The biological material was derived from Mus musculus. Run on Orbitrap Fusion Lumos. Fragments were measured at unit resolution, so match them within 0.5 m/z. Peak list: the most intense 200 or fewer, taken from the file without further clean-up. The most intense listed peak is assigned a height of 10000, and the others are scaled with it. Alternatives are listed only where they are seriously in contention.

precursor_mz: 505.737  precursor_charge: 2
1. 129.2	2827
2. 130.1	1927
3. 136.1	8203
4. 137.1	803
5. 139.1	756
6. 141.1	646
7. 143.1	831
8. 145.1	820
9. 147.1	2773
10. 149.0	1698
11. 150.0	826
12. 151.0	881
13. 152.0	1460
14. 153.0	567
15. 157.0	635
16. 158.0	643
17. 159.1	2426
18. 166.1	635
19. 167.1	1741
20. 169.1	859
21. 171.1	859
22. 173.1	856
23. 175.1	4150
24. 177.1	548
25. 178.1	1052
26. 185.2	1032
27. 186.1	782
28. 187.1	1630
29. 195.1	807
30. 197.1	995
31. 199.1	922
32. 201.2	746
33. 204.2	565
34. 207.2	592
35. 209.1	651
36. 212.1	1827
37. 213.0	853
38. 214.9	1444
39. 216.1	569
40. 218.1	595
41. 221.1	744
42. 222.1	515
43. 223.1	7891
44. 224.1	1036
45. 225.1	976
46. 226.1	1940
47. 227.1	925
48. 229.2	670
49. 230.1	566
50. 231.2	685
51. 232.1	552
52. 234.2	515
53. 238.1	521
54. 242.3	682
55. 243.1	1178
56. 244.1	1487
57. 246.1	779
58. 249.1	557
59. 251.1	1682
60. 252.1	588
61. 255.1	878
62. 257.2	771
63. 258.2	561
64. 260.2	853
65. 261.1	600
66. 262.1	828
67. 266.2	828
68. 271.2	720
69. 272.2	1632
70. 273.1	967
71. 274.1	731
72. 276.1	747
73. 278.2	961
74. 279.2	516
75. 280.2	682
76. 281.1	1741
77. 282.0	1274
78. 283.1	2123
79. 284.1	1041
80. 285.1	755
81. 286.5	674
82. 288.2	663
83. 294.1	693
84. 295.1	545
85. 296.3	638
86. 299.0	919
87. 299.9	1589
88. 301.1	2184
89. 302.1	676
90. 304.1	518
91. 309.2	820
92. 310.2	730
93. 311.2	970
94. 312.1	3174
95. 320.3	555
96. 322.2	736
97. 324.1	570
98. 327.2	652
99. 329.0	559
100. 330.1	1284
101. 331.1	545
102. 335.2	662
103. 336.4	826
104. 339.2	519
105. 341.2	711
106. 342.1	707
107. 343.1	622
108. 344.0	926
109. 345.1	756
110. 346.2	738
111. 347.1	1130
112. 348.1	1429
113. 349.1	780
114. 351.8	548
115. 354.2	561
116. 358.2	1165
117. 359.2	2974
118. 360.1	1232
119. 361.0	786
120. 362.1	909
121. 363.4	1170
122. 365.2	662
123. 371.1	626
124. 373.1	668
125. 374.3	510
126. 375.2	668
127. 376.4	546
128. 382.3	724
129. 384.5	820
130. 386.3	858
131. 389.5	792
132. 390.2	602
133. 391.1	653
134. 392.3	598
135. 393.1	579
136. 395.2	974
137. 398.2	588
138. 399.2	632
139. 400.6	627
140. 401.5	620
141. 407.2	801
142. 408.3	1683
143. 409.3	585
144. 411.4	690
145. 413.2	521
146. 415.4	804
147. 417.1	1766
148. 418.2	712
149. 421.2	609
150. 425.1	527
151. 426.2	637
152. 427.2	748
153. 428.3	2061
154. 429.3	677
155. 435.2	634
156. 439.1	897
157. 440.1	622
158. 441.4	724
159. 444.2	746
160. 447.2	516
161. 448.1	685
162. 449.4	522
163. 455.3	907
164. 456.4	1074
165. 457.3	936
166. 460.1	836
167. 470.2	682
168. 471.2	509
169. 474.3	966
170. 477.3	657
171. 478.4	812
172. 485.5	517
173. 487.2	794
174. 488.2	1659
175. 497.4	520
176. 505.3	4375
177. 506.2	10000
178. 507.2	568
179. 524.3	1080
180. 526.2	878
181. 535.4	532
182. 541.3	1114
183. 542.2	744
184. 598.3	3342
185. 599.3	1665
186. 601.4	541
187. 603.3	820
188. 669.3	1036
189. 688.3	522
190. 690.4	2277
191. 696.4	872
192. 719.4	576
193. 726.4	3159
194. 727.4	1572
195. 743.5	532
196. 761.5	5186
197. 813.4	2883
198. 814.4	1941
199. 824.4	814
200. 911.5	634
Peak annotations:
m/z 175.1: y1
m/z 262.1: y2
m/z 359.2: y3
m/z 526.2: y4
m/z 696.4: y6
m/z 824.4: y8
m/z 911.5: y9
m/z 187.1: b2
m/z 244.1: b3
m/z 158.0: y1-NH3
m/z 428.3: y4-H3PO4
m/z 541.3: y5-H3PO4
m/z 598.3: y6-H3PO4
m/z 669.3: y7-H3PO4
m/z 726.4: y8-H3PO4
m/z 813.4: y9-H3PO4
m/z 169.1: b2-H2O
m/z 226.1: b3-H2O
m/z 354.2: b5-H2O
m/z 159.1: a2
m/z 429.3: y4-H3PO4 isotope
m/z 599.3: y6-H3PO4 isotope
m/z 727.4: y8-H3PO4 isotope
m/z 814.4: y9-H3PO4 isotope
Possible sequences:
1. VSGAGLS(ph)PSR (0.99)
Mods: phosphorylation on S7; Formula: C38H68N13O17P; Monoisotopic mass: 1009.4594 Da; Protein match: 182 kDa tankyrase-1-binding protein (Tnks1bp1, P58871); Taxon: Mus musculus; Observed mass: 1009.459 Da; Order taken from the database: G5-L6